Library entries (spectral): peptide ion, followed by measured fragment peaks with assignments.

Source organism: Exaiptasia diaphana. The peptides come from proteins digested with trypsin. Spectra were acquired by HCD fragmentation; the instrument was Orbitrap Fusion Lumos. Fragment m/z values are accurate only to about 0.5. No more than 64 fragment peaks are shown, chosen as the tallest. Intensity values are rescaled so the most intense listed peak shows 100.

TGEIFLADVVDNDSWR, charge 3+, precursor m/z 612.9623
120.2 | 50 immonium F
129.2 | 24
130.2 | 25
136.2 | 21
147.1 | 14
159.2 | 50
171.3 | 14
173.2 | 29
175.2 | 22 y(1)
185.2 | 15
187.2 | 47
199.3 | 13
201.2 | 18
215.2 | 23
233.2 | 15
243.2 | 14
244.2 | 14
261.2 | 17
272.2 | 14
288.2 | 37 b(3)
300.2 | 19
357.3 | 13
391.3 | 16
401.2 | 21 b(4)
435.3 | 17
447.3 | 21
448.3 | 39 y(3)
484.3 | 14
500.4 | 21
504.2 | 14
514.3 | 15 b(10)-H2O++
530.3 | 16 b(5)-H2O
548.3 | 30 b(5)
549.3 | 22
563.3 | 21 y(4)
568.3 | 14
585.4 | 17
595.4 | 35
596.4 | 23
604.6 | 25
632.4 | 14
661.4 | 22 b(6)
676.3 | 14
677.4 | 45 y(5)
678.4 | 16 y(5) iso1
721.5 | 35
722.5 | 19
732.4 | 13 b(7)
763.5 | 17
775.4 | 22 y(6)-NH3 or y(13)++
792.4 | 100 y(6)
793.4 | 51 y(6) iso1
794.3 | 18
812.6 | 17
819.9 | 21
820.6 | 19
834.5 | 18
839.5 | 14
847.5 | 34 b(8)
848.5 | 18 b(8) iso1
874.4 | 13 y(7)-NH3
891.4 | 66 y(7)
892.4 | 34 y(7) iso1
893.4 | 13
Reliability: near certain

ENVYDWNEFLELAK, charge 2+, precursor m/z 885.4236
120.2 | 33 immonium F
129.1 | 41 y(1)-H2O
130.1 | 18
136.0 | 57 immonium Y
147.2 | 25 y(1)
159.1 | 24 immonium W
175.1 | 23
183.2 | 16
185.1 | 19
187.1 | 16
199.2 | 24
201.1 | 18 y(2)-NH3
218.2 | 19 y(2)
226.1 | 42 b(2)-H2O
227.2 | 20
228.2 | 15
230.2 | 30
235.2 | 16
244.1 | 100 b(2)
245.1 | 16
258.2 | 17
261.2 | 16
280.2 | 17
297.3 | 38
298.2 | 17
325.2 | 28 b(3)-H2O
331.3 | 25 y(3)
343.2 | 42 b(3)
357.2 | 18
371.2 | 16
391.3 | 16
430.3 | 17
450.3 | 15
460.3 | 32 y(4)
461.2 | 16
477.3 | 20
486.3 | 19
501.3 | 19
529.3 | 15
563.5 | 15
573.4 | 23 y(5)
604.3 | 19 b(5)-NH3
640.4 | 20
720.5 | 25 y(6)
721.4 | 15
849.4 | 23 y(7)
850.4 | 18
900.5 | 20
963.5 | 34 y(8)
964.5 | 35
1027.6 | 17
1028.6 | 18
1093.6 | 18
1129.5 | 23
1132.6 | 16
1133.7 | 20
1149.7 | 35 y(9)
1150.7 | 16 y(9) iso1
1175.6 | 18
1193.6 | 24
1264.7 | 43 y(10)
1265.7 | 25 y(10) iso1
1427.7 | 23 y(11)
1428.7 | 16 y(11) iso1
Reliability: near certain

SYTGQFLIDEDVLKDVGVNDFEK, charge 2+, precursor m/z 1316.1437
120.2 | 19 immonium F
126.2 | 33
129.2 | 21 y(1)-H2O
138.2 | 33
186.2 | 30
204.2 | 40
223.2 | 29 a(2)
251.2 | 23 b(2)
258.3 | 22 y(2)-H2O
276.3 | 28 y(2)
287.2 | 46
288.2 | 19
311.3 | 25
333.2 | 21
334.2 | 19
352.3 | 23 b(3)
389.3 | 19
391.3 | 19 b(4)-H2O
408.3 | 18
423.3 | 46 y(3)
426.3 | 18
434.3 | 23
502.3 | 30
519.4 | 46 b(5)-H2O
520.3 | 23
537.3 | 30 b(5)
538.4 | 36 y(4)
547.4 | 19
572.3 | 18
649.3 | 21
652.4 | 68 y(5)
653.4 | 20 y(5) iso1
666.4 | 63 b(6)-H2O
667.3 | 31 b(6)-H2O iso1
684.4 | 46 b(6)
685.4 | 27 b(6) iso1
751.4 | 24 y(6)
752.4 | 26
762.4 | 18
779.4 | 47 b(7)-H2O
780.4 | 30
797.4 | 39 b(7)
808.4 | 100 y(7)
809.4 | 43 y(7) iso1
892.5 | 23 b(8)-H2O
907.5 | 86 y(8)
908.5 | 37 y(8) iso1
910.5 | 23 b(8)
929.6 | 46
1004.5 | 19 y(9)-H2O
1005.5 | 18
1022.5 | 98 y(9)
1023.5 | 47 y(9) iso1
1024.6 | 18
1048.7 | 26
1103.7 | 18
1140.8 | 28 y(20)++
1150.6 | 68 y(10)
1151.6 | 40 y(10) iso1
1263.7 | 51 y(11)
1264.7 | 34 y(11) iso1
1307.9 | 30
1362.7 | 32 y(12)
1363.8 | 20 y(12) iso1
Reliability: near certain